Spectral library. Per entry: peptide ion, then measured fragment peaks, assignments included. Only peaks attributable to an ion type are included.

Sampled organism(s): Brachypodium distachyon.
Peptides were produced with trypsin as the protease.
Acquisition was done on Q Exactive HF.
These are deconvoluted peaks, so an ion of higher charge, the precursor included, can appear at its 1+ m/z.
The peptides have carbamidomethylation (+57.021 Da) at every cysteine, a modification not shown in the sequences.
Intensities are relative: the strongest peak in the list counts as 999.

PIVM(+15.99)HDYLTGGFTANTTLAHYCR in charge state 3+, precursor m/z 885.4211
110.072	169	imm. H
120.081	485	imm. F
136.076	110	imm. Y
175.119	241	y1
183.149	472	a2
186.087	129	internal AN
197.129	60	internal LT-H2O
211.144	339	b2
215.140	65	internal LT
216.098	113	internal NT
310.211	194	b3
335.148	206	y2
345.152	63	y5-NH3++
436.701	65	b7++
457.249	134	b4
498.212	431	y3
572.288	97	b10++
635.271	922	y4
706.308	885	y5
709.333	179	b6
715.841	180	b13-H2O++
724.846	64	b13++
751.360	65	b14-H2O++
819.393	502	y6
872.396	268	b7
879.741	70	prec-NH3+++
920.446	736	y7
985.482	390	b8
1021.493	821	y8
1068.511	144	b9-H2O
1086.518	105	b9
1099.497	164	y19++
1118.506	105	y9-NH3
1135.534	999	y9
1182.559	85	b11-H2O
1189.547	174	y10-NH3
1200.578	480	b11
1206.573	472	y10
1307.619	359	y11
1319.638	143	a12
1347.634	130	b12
Reliability: 99%

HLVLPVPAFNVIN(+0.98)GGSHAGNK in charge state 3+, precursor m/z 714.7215
110.072	194	imm. H
120.081	526	imm. F
129.102	215	y1-H2O
130.086	49	y1-NH3
141.102	69	internal PA-CO
147.113	99	y1
169.097	170	internal PA
169.133	53	internal PV-CO
185.165	65	internal LV-CO
186.123	68	internal NV-CO
197.128	57	internal PV
202.082	38	internal GGS
211.144	41	internal LP
213.160	38	internal LV
214.118	40	internal NV
223.155	177	a2
251.150	364	b2
262.119	120	internal FN
280.682	30	b5++
310.212	36	internal VLP
316.165	122	internal PAF
318.177	41	y3
332.207	138	b3-H2O
350.219	235	b3
389.213	56	y4
430.209	286	internal PAFN
463.303	383	b4
478.231	43	y10++
526.271	46	y5
529.274	103	internal PAFNV
613.300	33	y6
659.424	999	b6
670.323	58	y7
727.344	346	y8
756.478	75	b7
824.361	47	y9-H2O
825.348	57	y9-NH3
827.514	467	b8
842.372	835	y9
937.437	111	y10-H2O
955.457	624	y10
974.586	64	b9
1054.516	79	y11
1088.622	327	b10
1168.556	134	y12
1187.689	51	b11
1483.719	210	y15
Reliability: 99%

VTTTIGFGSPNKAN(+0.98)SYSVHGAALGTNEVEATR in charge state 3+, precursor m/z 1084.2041
110.072	183	imm. H
173.128	34	a2
175.119	125	y1
201.123	71	b2
216.098	53	internal TN
284.160	73	b3-H2O
347.202	74	y3
385.208	289	b4-H2O
403.219	72	b4
476.244	38	y4
498.289	87	b5-H2O
555.309	34	b6-H2O
575.310	46	y5
704.358	58	y6
818.390	69	y7
919.438	75	y8
931.445	71	y18++
976.469	503	y9
1078.197	39	prec-H2O+++
1081.526	110	b22++
1089.547	288	y10
1160.594	227	y11
1194.085	154	y23++
1231.623	107	y12
1237.600	52	y24++
1288.644	711	y13
1339.635	46	y26++
1359.136	49	y27-H2O++
1359.619	53	y27-NH3++
1389.699	56	b14
1425.704	497	y14
1825.863	98	b18
1962.949	137	b19
1976.934	54	y19
2019.972	74	b20
2176.049	62	y21
2275.100	67	b23
2531.220	325	y25
2735.275	999	y27
2848.361	285	y28
Reliability: 95%